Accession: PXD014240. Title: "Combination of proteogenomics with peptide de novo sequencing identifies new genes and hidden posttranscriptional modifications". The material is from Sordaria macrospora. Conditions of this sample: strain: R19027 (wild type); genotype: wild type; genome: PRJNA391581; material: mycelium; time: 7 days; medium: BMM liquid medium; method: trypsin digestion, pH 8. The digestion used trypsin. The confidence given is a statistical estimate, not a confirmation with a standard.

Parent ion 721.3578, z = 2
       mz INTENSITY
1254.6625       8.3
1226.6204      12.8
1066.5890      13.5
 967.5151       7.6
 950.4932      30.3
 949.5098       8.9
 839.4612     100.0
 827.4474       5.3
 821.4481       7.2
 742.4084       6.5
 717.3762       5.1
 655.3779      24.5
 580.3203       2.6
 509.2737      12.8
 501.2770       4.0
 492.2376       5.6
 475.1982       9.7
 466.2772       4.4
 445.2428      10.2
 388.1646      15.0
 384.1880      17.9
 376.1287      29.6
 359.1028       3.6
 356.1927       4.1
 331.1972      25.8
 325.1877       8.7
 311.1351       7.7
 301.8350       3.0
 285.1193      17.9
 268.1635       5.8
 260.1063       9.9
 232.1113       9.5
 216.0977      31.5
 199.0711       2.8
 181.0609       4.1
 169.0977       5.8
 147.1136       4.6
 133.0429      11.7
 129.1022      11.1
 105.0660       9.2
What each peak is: 129.1022: y1-18, 133.0429: C(cam) immonium, 147.1136: y1, 199.0711: b2-17, 216.0977: b2, 232.1113: int C(cam)V-28, 260.1063: int C(cam)V, 325.1877: int VQP, 331.1972: y3, 359.1028: b3-17, 376.1287: b3, 388.1646: int QC(cam)V, 445.2428: y4, 475.1982: b4, 509.2737: int PSPLN, 655.3779: y6, 742.4084: y7, 821.4481: y8-18, 839.4612: y8, 949.5098: y9-18, 950.4932: y9-17, 967.5151: y9, 1066.5890: y10, 1226.6204: y11
Suggested sequence: SQC(cam)VQPSPLNPSK, 0.99
Modifications: carbamidomethylation on C3
Formula: C60H100N18O21S
Mass error: -1.4 ppm
Backbone bonds with an ion: 9 of 12
From protein: Peptidase M20 dimerisation domain-containing protein (SMACR_08404, A0A8S8ZI54)
Residues: 68-80
Protein's organism: Sordaria macrospora
Cleavage: one end was not made by the enzyme
Order taken from the database: S1-Q2, P8-L9, P11-S12